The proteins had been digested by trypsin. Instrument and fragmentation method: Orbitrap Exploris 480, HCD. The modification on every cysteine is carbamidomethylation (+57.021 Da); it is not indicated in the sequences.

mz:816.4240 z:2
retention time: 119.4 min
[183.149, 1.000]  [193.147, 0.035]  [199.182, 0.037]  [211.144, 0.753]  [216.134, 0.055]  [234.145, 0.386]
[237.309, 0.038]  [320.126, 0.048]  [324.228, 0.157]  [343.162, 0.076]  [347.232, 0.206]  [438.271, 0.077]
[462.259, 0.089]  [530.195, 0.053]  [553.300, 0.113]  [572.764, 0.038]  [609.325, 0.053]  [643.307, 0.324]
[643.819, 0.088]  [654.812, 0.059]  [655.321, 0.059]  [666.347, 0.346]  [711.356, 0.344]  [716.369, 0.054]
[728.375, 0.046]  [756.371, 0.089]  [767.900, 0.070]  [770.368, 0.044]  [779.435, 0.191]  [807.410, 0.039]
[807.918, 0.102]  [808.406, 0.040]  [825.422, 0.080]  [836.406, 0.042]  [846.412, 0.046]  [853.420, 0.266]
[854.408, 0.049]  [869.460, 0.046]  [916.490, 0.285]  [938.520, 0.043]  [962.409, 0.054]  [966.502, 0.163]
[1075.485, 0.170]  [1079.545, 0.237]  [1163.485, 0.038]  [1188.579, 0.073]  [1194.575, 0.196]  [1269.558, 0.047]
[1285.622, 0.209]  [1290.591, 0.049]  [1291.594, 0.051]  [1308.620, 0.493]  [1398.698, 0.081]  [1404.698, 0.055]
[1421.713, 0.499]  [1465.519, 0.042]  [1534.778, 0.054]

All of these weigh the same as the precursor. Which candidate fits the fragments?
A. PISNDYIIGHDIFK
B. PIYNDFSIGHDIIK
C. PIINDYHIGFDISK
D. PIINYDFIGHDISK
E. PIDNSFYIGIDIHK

C.

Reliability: 99%
Fragment assignments:
183.149	a2
211.144	b2
216.134	y2-H2O
234.145	y2
320.126	internal GFD
324.228	b3
343.162	internal IND
347.232	y3
438.271	b4
462.259	y4
553.300	b5
609.325	y5
643.307	b11^2
654.812	y11^2
666.347	y6
711.356	y12^2
716.369	b6
767.900	y13^2
779.435	y7
807.410	p-H2O^2
807.918	p-NH3^2
825.422	a7
836.406	b7-NH3
853.420	b7
916.490	y8
966.502	b8
1079.545	y9
1194.575	y10
1285.622	b11
1291.594	y11-NH3
1308.620	y11
1398.698	b12
1404.698	y12-NH3
1421.713	y12
1534.778	y13